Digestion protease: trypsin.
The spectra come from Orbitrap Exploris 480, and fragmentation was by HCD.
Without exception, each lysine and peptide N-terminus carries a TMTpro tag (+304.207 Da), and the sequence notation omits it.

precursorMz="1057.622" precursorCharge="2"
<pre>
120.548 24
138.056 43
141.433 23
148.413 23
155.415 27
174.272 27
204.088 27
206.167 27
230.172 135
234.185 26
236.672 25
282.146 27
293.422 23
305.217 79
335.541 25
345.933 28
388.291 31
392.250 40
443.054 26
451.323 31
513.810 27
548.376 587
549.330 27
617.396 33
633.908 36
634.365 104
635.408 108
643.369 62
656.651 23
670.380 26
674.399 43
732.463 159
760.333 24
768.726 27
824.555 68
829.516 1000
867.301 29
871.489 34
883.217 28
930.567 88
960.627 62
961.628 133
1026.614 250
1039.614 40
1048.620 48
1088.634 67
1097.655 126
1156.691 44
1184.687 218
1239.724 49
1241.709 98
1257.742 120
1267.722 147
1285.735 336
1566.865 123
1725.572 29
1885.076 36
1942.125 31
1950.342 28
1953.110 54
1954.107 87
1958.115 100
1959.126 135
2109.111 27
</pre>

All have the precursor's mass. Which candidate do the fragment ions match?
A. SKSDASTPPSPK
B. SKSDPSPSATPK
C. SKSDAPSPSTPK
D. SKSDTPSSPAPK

Choice A, SKSDASTPPSPK.

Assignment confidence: 0.99
Fragment annotation: 829.516: y_5, 548.376: y_2, 1285.735: b_7, 1026.614: b_4, 1184.687: b_6, 732.463: y_4, 1267.722: b_7-H2O, 1097.655: b_5, 1566.865: b_10, 1257.742: a_7, 635.408: y_3, 634.365: b_7-H2O^2, 930.567: y_6, 305.217: cleaved tag, 824.555: b_2, 1088.634: y_8, 643.369: b_7^2, 1048.620: precursor-H2O^2, 1156.691: a_6, 392.250: b_1, 617.396: y_3-H2O, 451.323: y_1, 282.146: internal-PPS